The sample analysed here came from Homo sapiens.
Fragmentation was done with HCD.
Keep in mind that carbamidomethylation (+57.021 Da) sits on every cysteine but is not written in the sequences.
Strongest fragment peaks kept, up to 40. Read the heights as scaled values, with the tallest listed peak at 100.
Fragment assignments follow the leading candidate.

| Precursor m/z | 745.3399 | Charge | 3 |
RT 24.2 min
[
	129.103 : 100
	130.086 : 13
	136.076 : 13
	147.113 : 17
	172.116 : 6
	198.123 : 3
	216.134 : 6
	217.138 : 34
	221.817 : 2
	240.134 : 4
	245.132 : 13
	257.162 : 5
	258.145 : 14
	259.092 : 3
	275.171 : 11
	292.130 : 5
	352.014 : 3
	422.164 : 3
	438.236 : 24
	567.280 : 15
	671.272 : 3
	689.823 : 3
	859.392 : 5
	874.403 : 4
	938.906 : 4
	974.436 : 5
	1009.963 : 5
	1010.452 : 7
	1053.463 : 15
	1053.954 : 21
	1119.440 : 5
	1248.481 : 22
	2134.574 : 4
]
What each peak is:
- y1-H2O, 129.103
- y3, 438.236
- y1, 147.113
- y4, 567.280
- y18++, 1053.463
- y2-NH3, 258.145
- immonium Y, 136.076
- y1-NH3, 130.086
- y2, 275.171
- b2, 216.134
- y6, 859.392
- y2-H2O, 257.162
- y16++, 974.436
- b9, 874.403
- y15++, 938.906
- b2-H2O, 198.123
Peptide call: KSAAEAQGMSREEYEEYQK [very high]
PTMs: none
Calculated monoisotopic mass: 2232.9957 Da
Cleavages seen: 10 of 18
Taxon: Homo sapiens
Order taken from the database: E5-M9, S10-E13, Y14-E15